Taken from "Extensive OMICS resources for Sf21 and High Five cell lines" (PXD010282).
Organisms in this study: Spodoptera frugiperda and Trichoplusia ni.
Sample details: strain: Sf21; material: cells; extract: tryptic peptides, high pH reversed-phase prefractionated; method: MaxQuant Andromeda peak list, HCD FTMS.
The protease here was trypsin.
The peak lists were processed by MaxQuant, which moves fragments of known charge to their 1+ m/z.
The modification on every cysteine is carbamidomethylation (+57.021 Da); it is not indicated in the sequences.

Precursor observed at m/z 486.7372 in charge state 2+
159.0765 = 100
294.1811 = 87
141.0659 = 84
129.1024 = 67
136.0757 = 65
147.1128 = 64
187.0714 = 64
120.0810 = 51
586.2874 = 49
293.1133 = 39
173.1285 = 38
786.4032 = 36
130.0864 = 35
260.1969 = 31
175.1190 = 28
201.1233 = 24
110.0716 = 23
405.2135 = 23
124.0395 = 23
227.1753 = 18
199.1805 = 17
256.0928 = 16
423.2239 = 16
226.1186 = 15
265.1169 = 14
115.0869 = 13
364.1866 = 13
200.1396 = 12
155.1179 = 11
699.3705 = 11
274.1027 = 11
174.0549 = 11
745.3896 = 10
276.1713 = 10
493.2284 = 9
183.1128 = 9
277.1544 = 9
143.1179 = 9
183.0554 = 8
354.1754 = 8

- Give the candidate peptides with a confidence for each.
  1) GESLYEFK: almost certain

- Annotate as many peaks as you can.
  120.0810 is imm(F) | 129.1024 is y(1)-H2O+ | 130.0864 is y(1)-NH3+ | 136.0757 is imm(Y) | 147.1128 is y(1)+ | 159.0765 is a(2)+ | 173.1285 is int. SL-CO | 183.1128 is int. SL-H2O | 187.0714 is b(2)+ | 201.1233 is int. SL | 256.0928 is b(3)-H2O+ | 265.1169 is int. YE-CO | 274.1027 is b(3)+ | 276.1713 is y(2)-H2O+ | 277.1544 is y(2)-NH3+ | 293.1133 is int. YE | 294.1811 is y(2)+ | 364.1866 is int. SLY | 405.2135 is y(3)-H2O+ | 423.2239 is y(3)+ | 493.2284 is int. ESLY | 586.2874 is y(4)+ | 699.3705 is y(5)+ | 786.4032 is y(6)+

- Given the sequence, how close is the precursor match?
  Using the theoretical m/z of 486.7373, one obtains an error of -0.2 ppm.

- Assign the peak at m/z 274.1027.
  m/z 274.1027 is assigned as b(3)+, that is, the first 3 residues (GES), charge 1+.

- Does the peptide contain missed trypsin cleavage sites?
  Zero.

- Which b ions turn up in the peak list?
  b2 and b3.